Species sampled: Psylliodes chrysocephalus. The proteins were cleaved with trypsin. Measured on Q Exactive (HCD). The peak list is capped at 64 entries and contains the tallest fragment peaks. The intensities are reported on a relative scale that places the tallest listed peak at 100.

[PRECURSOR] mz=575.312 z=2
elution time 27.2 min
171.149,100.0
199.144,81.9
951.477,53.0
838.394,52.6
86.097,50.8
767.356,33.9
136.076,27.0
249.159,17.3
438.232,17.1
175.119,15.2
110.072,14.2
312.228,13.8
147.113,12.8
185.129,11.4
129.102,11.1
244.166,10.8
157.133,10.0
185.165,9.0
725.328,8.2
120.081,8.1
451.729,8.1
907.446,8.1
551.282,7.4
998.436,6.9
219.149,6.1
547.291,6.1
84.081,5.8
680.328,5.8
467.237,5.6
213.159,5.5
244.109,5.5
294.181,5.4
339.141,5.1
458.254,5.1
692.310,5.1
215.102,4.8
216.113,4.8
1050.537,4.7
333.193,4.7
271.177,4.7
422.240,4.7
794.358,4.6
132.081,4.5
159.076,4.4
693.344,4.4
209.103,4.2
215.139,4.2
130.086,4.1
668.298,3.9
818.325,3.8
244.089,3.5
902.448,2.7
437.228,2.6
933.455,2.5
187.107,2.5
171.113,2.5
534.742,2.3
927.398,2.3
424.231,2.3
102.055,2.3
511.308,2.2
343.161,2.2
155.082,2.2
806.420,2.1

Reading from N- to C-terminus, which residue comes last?
Lysine, K.

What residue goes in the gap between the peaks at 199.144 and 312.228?
The interval measures 113.084 and matches leucine or isoleucine (L/I), residue mass 113.084.

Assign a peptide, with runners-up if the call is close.
VVIASEEQFK (almost certain)

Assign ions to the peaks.
147.113: y1
294.181: y2
422.240: y3
551.282: y4
680.328: y5
767.356: y6
838.394: y7
951.477: y8
1050.537: y9
199.144: b2
312.228: b3
129.102: y1-H2O
130.086: y1-NH3
467.237: y8-H2O(2+)
171.149: a2
157.133: IA-CO internal
159.076: AS internal
185.129: IA internal
185.165: VI-CO internal
213.159: VI internal
84.081: immonium K-NH3
86.097: immonium L/I
102.055: immonium E
120.081: immonium F

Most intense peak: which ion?
m/z 171.149 is identified as a2, representing the first 2 residues (VV), charge 1+, minus CO.

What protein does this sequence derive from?
Lethal giant larvae homologue 2 domain-containing protein (PSYICH_LOCUS2195, A0A9P0CJZ5), residues 821 to 830.

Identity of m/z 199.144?
The peak at m/z 199.144 is assigned to b2, which represents the first 2 residues (VV), charge 1+.

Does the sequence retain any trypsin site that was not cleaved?
It has none.